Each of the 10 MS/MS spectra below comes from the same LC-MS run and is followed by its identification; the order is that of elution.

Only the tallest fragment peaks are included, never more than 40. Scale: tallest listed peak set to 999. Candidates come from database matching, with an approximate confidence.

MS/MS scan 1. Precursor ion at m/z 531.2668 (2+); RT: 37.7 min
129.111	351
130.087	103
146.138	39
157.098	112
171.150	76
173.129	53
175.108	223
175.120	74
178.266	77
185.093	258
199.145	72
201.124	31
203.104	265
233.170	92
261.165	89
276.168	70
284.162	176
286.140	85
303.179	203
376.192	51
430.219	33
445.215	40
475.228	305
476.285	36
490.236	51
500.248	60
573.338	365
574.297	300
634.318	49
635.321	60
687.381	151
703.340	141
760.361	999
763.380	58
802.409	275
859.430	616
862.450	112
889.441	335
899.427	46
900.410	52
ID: TTVGEVGDGAR (99%)
Mods: none; Molecular formula: C42H72N14O18; Monoisotopic mass: 1060.5149 Da; Matched intensity: 59%
Peak assignments: y1 at 175.120; y3 at 303.179; y5 at 475.228; y6 at 574.297; y7 at 703.340; y8 at 760.361; y9 at 859.430; y9^2 at 430.219; b2 at 203.104; b2-18 at 185.093; b3-18 at 284.162; a2 at 175.108; int(VG) at 157.098; int(TV-28) at 173.129; int(TV) at 201.124; int(VGE) at 286.140

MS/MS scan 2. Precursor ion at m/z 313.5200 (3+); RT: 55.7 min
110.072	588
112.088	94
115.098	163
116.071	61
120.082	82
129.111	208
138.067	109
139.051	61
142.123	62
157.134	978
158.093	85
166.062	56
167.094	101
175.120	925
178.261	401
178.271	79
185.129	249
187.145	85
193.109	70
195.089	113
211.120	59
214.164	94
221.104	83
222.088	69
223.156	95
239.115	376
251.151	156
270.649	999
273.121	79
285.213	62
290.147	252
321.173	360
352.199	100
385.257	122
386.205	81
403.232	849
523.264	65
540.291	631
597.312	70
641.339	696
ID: LALTHLDR (99%)
Mods: none; Molecular formula: C41H71N13O12; Monoisotopic mass: 937.5345 Da; Matched intensity: 79%
Peak assignments: y1 at 175.120; y2 at 290.147; y3 at 403.232; y4 at 540.291; y4^2 at 270.649; y5 at 641.339; y5^2 at 321.173; b2 at 185.129; y1-17 at 158.093; y2-17 at 273.121; y3-17 at 386.205; y4-17 at 523.264; a2 at 157.134; int(TH-28) at 211.120; int(TH-18) at 221.104; int(HL-28) at 223.156; int(TH) at 239.115; int(HL) at 251.151; int(LTH) at 352.199; imm H at 110.072; imm R-17 at 112.088

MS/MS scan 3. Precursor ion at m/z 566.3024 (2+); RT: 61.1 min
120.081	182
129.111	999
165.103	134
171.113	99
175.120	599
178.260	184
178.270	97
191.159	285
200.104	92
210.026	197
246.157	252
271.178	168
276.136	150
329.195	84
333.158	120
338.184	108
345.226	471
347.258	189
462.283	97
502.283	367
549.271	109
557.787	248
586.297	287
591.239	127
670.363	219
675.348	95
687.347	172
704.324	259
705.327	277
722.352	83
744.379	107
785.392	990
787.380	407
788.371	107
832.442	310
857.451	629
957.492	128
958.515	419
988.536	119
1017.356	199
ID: RIEC(+57.02)LDGLR (90%)
Mods: carbamidomethylation on C4; Molecular formula: C46H82N16O15S; Monoisotopic mass: 1130.5866 Da; Matched intensity: 30%
Peak assignments: y1 at 175.120; y3 at 345.226; b6 at 787.380; b8 at 957.492; y2-17 at 271.178; a1 at 129.111; parent-17^2 at 557.787
Likely interfering peptide: FQGLTPEGQR (2+), giving b2 at 276.136; b3 at 333.158; y5 at 586.297; y6 at 687.347; y8 at 857.451

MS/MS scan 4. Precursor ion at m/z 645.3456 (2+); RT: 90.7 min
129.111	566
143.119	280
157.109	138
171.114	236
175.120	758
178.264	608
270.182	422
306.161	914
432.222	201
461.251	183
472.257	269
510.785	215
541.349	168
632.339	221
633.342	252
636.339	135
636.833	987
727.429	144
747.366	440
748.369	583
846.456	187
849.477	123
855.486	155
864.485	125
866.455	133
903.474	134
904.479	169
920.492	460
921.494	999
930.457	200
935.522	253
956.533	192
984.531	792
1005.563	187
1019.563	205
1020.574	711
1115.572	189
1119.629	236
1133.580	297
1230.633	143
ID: RISAIWQEMR (99%)
Mods: none; Molecular formula: C56H92N18O15S; Monoisotopic mass: 1288.6710 Da; Matched intensity: 36%
Peak assignments: y1 at 175.120; y2 at 306.161; y9 at 1133.580; b5 at 541.349; b6 at 727.429; b7 at 855.486; b8 at 984.531; b9 at 1115.572; y1-18 at 157.109; a8 at 956.533; parent-18^2 at 636.339; parent-17^2 at 636.833

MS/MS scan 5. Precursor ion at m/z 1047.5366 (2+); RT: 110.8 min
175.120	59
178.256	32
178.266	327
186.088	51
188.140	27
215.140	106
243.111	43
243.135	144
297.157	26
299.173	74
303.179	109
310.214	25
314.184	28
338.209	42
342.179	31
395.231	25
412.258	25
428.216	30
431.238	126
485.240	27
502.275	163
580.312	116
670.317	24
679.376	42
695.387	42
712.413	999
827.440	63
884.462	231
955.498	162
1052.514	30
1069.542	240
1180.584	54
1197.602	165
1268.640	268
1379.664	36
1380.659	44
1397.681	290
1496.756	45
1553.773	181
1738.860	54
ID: ELIGQGVEAQNAGDPLAQQR (99%)
Mods: none; Molecular formula: C87H144N28O32; Monoisotopic mass: 2093.0501 Da; Matched intensity: 89%
Peak assignments: y1 at 175.120; y2 at 303.179; y3 at 431.238; y4 at 502.275; y6 at 712.413; y7 at 827.440; y8 at 884.462; y9 at 955.498; y10 at 1069.542; y11 at 1197.602; y12 at 1268.640; y13 at 1397.681; y14 at 1496.756; y15 at 1553.773; y17 at 1738.860; b2 at 243.135; y6-17 at 695.387; y10-17 at 1052.514; y11-17 at 1180.584; y13-18 at 1379.664; y13-17 at 1380.659; b3-18 at 338.209; b4-18 at 395.231; b6-18 at 580.312; b7-18 at 679.376; a2 at 215.140; int(GQ) at 186.088; int(QN) at 243.111; int(IGQ) at 299.173; int(GQGV) at 342.179; int(LIGQ) at 412.258; int(VEAQ) at 428.216

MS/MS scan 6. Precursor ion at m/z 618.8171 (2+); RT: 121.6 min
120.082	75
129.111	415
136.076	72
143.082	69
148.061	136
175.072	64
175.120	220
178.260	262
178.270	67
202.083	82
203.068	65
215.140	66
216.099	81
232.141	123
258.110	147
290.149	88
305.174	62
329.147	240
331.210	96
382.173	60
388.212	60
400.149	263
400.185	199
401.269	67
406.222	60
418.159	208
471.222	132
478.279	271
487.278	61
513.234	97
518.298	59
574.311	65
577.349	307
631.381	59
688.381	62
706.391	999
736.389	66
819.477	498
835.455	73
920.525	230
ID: DSNTIEVFVGR (99%)
Mods: none; Molecular formula: C53H85N15O19; Monoisotopic mass: 1235.6146 Da; Matched intensity: 60%
Peak assignments: y1 at 175.120; y2 at 232.141; y3 at 331.210; y4 at 478.279; y5 at 577.349; y6 at 706.391; y7 at 819.477; y8 at 920.525; b2 at 203.068; b4 at 418.159; y6-18 at 688.381; b4-18 at 400.149; b5-18 at 513.234; a2 at 175.072; int(SN) at 202.083; int(TI) at 215.140; int(NT) at 216.099; imm F at 120.082

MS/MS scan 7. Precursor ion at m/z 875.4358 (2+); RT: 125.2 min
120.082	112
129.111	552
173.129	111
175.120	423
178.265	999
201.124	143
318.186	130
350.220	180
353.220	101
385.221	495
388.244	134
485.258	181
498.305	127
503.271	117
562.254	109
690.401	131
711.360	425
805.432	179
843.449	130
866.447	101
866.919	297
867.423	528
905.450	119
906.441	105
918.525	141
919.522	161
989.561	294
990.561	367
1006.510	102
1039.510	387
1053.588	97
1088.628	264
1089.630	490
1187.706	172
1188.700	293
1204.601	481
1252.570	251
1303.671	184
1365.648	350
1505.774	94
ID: RIDLPEEADFQFNR (90%)
Mods: none; Molecular formula: C77H116N22O25; Monoisotopic mass: 1748.8482 Da; Matched intensity: 34%
Peak assignments: y1 at 175.120; y5 at 711.360; y10 at 1252.570; y11 at 1365.648; b3 at 385.221; b4 at 498.305; b9 at 1039.510; parent-17^2 at 866.919; imm F at 120.082; parent-17^2 iso1 at 867.423

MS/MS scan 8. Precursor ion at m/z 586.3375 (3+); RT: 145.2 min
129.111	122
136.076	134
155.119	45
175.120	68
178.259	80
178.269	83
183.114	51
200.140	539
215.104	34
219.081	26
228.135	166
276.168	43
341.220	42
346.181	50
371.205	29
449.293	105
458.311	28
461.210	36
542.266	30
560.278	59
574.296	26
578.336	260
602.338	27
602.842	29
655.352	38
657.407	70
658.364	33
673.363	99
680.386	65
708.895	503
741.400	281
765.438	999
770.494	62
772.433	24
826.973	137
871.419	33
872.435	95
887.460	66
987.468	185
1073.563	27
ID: NILGGVIFREPIIC(+57.02)R (90%)
Mods: carbamidomethylation on C14; Molecular formula: C79H133N23O20S; Monoisotopic mass: 1755.9818 Da; Matched intensity: 51%
Peak assignments: y1 at 175.120; y9^2 at 602.338; y11^2 at 680.386; y12^2 at 708.895; y13^2 at 765.438; b2 at 228.135; b3 at 341.220; y8-17 at 1073.563; a2 at 200.140; y9^2 iso1 at 602.842

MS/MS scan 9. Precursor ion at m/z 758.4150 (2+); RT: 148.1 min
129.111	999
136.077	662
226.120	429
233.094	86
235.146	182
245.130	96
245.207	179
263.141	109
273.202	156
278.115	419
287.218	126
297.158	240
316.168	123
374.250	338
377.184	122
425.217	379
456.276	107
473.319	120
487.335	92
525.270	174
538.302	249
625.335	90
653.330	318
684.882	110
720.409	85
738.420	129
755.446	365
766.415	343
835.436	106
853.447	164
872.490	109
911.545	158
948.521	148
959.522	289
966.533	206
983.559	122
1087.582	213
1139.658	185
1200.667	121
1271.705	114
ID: FPALQSGEIDVLAR (90%)
Mods: none; Molecular formula: C68H110N18O21; Monoisotopic mass: 1514.8093 Da; Matched intensity: 13%
Peak assignments: y8 at 872.490; y9 at 959.522; y10 at 1087.582; y11 at 1200.667; y12 at 1271.705; y13^2 at 684.882; b2 at 245.130; b3 at 316.168

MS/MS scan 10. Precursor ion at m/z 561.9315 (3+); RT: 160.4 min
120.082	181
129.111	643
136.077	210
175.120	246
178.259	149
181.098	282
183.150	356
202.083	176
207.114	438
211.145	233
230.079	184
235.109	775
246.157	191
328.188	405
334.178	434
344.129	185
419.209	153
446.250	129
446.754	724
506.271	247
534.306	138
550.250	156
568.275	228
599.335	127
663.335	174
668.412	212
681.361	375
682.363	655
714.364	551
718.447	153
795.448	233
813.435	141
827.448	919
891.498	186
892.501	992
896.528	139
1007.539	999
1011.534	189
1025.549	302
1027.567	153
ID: DTAGDDALYVLMPM(+15.99)R (85%)
Mods: oxidation on M14; Molecular formula: C71H114N18O25S2; Monoisotopic mass: 1682.7644 Da; Matched intensity: 8%
Peak assignments: y1 at 175.120; y3 at 419.209; y4 at 550.250; y5 at 663.335; y5-64 at 599.335; imm Y at 136.077

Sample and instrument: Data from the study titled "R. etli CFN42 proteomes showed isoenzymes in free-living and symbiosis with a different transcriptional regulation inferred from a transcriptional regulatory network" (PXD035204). Organism of origin: Rhizobium etli CFN 42. Conditions of this sample: strain: CFN42; material: bacteroids from root nodules; setting: symbiosis with Phaseolus vulgaris; time: 18 days post-inoculation. Enzyme: trypsin. Run on LTQ, fragmented with HCD.